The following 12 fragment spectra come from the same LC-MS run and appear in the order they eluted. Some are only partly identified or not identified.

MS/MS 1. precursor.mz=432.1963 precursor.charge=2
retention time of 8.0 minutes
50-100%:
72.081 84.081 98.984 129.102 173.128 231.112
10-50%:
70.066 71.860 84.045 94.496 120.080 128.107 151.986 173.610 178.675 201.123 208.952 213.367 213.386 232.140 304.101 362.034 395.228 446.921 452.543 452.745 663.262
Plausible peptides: unknown

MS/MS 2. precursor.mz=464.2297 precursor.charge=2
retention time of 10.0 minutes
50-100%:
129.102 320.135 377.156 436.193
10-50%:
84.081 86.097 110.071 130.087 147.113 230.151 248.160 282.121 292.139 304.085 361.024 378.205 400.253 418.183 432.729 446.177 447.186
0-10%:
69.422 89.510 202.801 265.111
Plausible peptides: unknown

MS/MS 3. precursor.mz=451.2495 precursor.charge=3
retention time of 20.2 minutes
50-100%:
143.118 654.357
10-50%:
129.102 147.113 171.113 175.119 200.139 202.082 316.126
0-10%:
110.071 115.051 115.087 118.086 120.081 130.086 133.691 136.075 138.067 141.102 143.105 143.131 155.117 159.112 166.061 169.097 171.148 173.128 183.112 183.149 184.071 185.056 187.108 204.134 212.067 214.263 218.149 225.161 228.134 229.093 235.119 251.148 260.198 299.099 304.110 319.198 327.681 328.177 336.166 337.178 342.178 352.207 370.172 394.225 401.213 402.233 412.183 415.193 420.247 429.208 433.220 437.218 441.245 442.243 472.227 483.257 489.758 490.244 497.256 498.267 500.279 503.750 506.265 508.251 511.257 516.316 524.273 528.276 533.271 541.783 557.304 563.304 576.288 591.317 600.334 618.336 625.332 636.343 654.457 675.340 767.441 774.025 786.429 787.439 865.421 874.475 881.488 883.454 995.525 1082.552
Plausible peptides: unidentified

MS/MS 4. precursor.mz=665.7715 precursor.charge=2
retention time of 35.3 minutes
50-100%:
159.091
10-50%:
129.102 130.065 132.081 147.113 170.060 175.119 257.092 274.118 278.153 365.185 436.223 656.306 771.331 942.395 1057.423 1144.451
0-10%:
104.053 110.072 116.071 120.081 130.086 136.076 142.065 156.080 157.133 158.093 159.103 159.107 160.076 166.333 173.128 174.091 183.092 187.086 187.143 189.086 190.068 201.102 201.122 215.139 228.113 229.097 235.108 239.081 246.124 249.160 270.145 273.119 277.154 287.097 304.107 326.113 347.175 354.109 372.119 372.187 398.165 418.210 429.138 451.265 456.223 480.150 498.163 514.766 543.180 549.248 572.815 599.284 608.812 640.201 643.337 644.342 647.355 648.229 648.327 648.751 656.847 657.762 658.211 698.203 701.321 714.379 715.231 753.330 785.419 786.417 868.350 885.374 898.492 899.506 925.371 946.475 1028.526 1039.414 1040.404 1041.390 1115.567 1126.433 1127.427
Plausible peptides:
1. WSDGNDGYASMK	confident, 99%
Bonds covered: 11 of 11
Residues the ladder does not order: none
Peak labels:
m/z 159.09: imm(W)
m/z 1057.42: y10+
m/z 1144.45: y11+
m/z 656.31: y6+
m/z 436.22: y4+
m/z 365.19: y3+
m/z 147.11: y1+
m/z 942.40: y9+
m/z 129.10: y1-H2O+
m/z 771.33: y7+
m/z 278.15: y2+
m/z 274.12: b2+
m/z 246.12: a2+
m/z 130.09: y1-NH3+
m/z 599.28: y5+
m/z 885.37: y8+
m/z 136.08: imm(Y)
m/z 658.21: b6-NH3+
m/z 1127.43: y11-NH3+
m/z 1040.40: y10-NH3+
m/z 1039.41: y10-H2O+
m/z 104.05: imm(M)
m/z 715.23: b7-NH3+
m/z 543.18: b5-NH3+
m/z 868.35: y8-NH3+
m/z 925.37: y9-NH3+
m/z 235.11: internal YA
m/z 418.21: y4-H2O+
m/z 347.18: y3-H2O+
m/z 287.10: internal DGN
Probable second peptide in the scan: LTDTIAAPNADVK, 2+, precursor 664.86. Ions: b2+ 215.14, y6+ 643.34, y7+ 714.38, y8+ 785.42, y9+ 898.49

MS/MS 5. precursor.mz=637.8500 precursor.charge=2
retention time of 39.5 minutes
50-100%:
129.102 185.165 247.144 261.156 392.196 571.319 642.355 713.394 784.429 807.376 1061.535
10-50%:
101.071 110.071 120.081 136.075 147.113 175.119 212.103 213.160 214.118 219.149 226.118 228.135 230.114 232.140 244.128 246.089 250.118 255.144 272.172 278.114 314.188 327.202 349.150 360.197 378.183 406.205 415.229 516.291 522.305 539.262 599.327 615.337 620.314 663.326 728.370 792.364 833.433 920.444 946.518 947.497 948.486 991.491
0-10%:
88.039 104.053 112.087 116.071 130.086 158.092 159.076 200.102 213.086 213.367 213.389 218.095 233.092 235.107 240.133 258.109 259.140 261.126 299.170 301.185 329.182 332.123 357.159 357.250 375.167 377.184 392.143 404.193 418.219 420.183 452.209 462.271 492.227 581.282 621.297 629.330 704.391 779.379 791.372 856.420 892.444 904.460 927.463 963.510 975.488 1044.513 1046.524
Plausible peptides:
1. ASAVIEGTVSVNK	fairly confident, 90%
Bonds covered: 7 of 12
Residues the ladder does not order: A1-S2, G7-V11
Peak labels:
m/z 261.16: y2+
m/z 129.10: y1-H2O+
m/z 147.11: y1+
m/z 244.13: y2-NH3+
m/z 212.10: b3-H2O+
m/z 230.11: b3+
m/z 946.52: y9+
m/z 833.43: y8+
m/z 130.09: y1-NH3+
m/z 159.08: b2+
m/z 329.18: b4+
m/z 704.39: y7+
m/z 629.33: prec-NH3++
m/z 301.19: a4+

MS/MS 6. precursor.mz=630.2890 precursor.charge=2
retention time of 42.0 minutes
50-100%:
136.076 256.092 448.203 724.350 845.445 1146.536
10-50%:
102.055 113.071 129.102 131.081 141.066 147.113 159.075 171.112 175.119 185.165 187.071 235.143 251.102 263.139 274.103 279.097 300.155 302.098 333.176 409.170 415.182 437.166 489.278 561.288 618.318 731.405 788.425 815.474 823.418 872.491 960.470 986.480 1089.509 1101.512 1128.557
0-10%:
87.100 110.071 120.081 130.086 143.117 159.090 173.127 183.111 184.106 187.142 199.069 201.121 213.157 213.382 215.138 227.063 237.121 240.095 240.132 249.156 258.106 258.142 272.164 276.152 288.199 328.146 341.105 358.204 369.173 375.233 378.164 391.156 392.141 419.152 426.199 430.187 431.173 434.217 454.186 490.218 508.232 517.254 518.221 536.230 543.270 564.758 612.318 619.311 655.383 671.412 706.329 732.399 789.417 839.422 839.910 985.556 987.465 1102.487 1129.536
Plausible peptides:
1. GEAYGMEFSLR	tentative, 45%
Peak labels:
m/z 136.08: imm(Y)
m/z 159.08: a2+
m/z 175.12: y1+
m/z 102.06: imm(E)
m/z 187.07: b2+
m/z 120.08: imm(F)
m/z 258.11: b3+
m/z 375.23: y3+
m/z 839.42: y7+
m/z 288.20: y2+
m/z 358.20: y3-NH3+
m/z 240.10: b3-H2O+

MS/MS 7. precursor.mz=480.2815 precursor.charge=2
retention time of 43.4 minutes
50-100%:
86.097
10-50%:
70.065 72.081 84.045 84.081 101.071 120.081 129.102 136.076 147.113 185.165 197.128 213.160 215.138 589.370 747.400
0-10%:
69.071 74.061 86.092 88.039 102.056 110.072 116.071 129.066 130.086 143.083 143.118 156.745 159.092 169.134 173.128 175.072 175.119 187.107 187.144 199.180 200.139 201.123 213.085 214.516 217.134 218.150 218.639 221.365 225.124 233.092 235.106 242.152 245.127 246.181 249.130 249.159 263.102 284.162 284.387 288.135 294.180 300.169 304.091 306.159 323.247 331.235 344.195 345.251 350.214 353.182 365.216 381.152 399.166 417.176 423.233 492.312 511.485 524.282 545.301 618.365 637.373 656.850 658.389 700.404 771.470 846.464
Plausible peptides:
1. LVETWIAK	fairly confident, 85%
Bonds covered: 6 of 7
Residues the ladder does not order: T4-W5
Peak labels:
m/z 86.10: imm(L/I)
m/z 185.17: a2+
m/z 72.08: imm(V)
m/z 129.10: y1-H2O+
m/z 147.11: y1+
m/z 84.08: imm(K-NH3)
m/z 747.40: y6+
m/z 84.05: imm(E-H2O)
m/z 213.16: b2+
m/z 130.09: y1-NH3+
m/z 218.15: y2+
m/z 74.06: imm(T)
m/z 417.18: internal ETW
m/z 159.09: imm(W)
m/z 331.24: y3+
m/z 846.46: y7+
m/z 618.37: y5+
m/z 399.17: internal ETW-H2O
m/z 200.14: y2-H2O+
m/z 102.06: imm(E)
m/z 288.14: internal TW
m/z 201.12: y2-NH3+
m/z 300.17: internal WI

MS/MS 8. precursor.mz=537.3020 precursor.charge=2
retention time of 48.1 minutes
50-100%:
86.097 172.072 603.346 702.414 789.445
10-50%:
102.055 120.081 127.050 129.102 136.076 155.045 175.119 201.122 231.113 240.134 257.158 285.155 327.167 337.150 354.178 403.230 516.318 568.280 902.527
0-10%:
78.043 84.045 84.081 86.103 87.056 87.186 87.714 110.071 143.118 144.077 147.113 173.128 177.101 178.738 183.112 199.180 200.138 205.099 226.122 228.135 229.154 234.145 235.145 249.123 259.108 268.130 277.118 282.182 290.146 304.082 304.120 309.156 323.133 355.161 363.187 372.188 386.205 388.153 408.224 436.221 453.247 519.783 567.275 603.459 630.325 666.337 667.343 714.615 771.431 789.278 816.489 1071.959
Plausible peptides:
1. GNLSITGNLGK	leaning, 70%
Peak labels:
m/z 789.45: y8+
m/z 172.07: b2+
m/z 86.10: imm(L/I)
m/z 702.41: y7+
m/z 285.16: b3+
m/z 902.53: y9+
m/z 155.05: b2-NH3+
m/z 129.10: y1-H2O+
m/z 354.18: b4-H2O+
m/z 257.16: a3+
m/z 201.12: internal LS
m/z 355.16: b4-NH3+
m/z 147.11: y1+
m/z 84.08: imm(K-NH3)
m/z 144.08: a2+
m/z 173.13: internal LS-CO
m/z 372.19: b4+
m/z 386.21: internal ITGN
m/z 183.11: internal LS-H2O
m/z 268.13: b3-NH3+
m/z 771.43: y8-H2O+
m/z 228.14: internal NL
m/z 87.06: imm(N)
m/z 200.14: internal NL-CO

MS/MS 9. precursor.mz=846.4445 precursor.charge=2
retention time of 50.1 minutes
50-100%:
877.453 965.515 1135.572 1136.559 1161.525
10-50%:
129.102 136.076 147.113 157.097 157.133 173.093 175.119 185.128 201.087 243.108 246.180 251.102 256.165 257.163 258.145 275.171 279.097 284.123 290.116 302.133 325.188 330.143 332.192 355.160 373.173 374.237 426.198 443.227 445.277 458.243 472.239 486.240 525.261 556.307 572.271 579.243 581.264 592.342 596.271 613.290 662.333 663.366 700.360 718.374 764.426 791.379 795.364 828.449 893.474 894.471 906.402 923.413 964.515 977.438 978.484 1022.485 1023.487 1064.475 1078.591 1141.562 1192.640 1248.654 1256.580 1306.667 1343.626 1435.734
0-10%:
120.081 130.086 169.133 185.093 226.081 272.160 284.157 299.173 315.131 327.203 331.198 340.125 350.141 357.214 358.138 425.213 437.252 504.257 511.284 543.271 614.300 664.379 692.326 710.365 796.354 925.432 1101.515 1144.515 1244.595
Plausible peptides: no peptide assigned

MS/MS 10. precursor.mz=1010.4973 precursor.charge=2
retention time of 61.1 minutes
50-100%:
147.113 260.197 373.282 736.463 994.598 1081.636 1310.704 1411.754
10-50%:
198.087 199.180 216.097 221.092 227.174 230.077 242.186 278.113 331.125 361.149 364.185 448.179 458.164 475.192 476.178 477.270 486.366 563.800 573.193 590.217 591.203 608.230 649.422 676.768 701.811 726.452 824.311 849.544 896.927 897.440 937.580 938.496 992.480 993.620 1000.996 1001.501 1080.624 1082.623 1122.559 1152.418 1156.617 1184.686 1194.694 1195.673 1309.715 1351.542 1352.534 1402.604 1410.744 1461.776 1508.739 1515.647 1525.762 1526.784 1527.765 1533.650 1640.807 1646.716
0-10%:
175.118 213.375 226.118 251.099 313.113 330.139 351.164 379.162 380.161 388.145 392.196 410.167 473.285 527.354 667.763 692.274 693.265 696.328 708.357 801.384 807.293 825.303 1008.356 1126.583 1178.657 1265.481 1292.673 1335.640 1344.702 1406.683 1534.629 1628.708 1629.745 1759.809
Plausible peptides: no peptide assigned
Some peaks fit a peptide that may have been co-isolated: YGGTNDTDNSGSISYLIIK, 2+, precursor 1009.49. Ions: y1+ 147.11, b2+ 221.09, y2+ 260.20, b3+ 278.11, y3+ 373.28, b4+ 379.16, y4+ 486.37, b6+ 608.23, y6+ 736.46, b8+ 824.31, y7+ 849.54, y10+ 1080.62, y13+ 1410.74

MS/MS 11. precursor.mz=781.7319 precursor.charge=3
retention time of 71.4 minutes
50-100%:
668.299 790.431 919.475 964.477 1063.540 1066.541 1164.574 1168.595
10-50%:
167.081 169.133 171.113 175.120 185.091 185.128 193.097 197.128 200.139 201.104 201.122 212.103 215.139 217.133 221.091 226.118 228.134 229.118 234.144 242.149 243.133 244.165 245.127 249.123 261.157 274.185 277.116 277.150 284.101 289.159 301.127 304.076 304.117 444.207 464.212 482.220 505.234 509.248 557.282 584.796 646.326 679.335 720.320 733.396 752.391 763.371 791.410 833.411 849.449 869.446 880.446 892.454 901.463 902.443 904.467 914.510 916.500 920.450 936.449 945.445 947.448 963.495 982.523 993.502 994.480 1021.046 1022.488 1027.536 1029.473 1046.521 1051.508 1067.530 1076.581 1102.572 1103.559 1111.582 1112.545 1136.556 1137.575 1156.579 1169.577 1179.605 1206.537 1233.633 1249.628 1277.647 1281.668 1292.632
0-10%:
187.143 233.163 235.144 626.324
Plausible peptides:
1. LRDIYGDSPFLFEGGTDLISK	fairly confident, 90%
Bonds covered: 9 of 20
Residues the ladder does not order: L1-D7, G15-I19, S20-K21
Peak labels:
m/z 790.43: y8+
m/z 1164.57: b10+
m/z 919.48: y9+
m/z 1066.54: y10+
m/z 833.41: b7+
m/z 920.45: b8+
m/z 1277.65: b11+
m/z 902.44: b8-H2O+
m/z 234.14: y2+
m/z 733.40: y7+
m/z 901.46: y9-H2O+
m/z 509.25: b9++
m/z 1179.61: y11+
m/z 892.45: a8+
m/z 1046.52: b19-H2O++

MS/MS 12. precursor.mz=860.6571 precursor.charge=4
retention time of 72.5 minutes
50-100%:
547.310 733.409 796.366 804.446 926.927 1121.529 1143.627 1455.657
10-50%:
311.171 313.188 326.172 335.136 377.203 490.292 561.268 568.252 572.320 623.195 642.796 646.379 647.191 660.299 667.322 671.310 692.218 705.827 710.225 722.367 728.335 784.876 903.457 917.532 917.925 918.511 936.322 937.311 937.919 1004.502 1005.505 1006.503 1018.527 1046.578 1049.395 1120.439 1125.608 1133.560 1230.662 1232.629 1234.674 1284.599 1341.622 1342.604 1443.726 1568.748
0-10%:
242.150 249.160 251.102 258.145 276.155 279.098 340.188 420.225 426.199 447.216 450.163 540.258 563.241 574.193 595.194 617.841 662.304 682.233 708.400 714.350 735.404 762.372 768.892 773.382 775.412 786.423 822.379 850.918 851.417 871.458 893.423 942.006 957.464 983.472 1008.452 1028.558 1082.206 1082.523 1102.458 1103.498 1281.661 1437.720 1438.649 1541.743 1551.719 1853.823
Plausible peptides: not identified

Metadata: This sample is of Maribacter sp. MAR_2009_72 origin. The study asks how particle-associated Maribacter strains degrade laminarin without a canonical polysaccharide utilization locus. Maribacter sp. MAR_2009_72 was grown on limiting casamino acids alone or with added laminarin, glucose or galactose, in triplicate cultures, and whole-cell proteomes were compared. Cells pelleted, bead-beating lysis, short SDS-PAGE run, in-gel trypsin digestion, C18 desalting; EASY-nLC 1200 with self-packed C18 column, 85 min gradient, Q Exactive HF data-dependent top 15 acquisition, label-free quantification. Sample conditions: strain: MAR_2009_72 (DSM 29384); material: cells; medium: HaHa_100V with 0.3 g/L casamino acids; treatment: galactose; dose: 2 g/L; time: harvest at OD600 0.25. Protease used: trypsin. Which instrument and fragmentation? Q Exactive HF and HCD.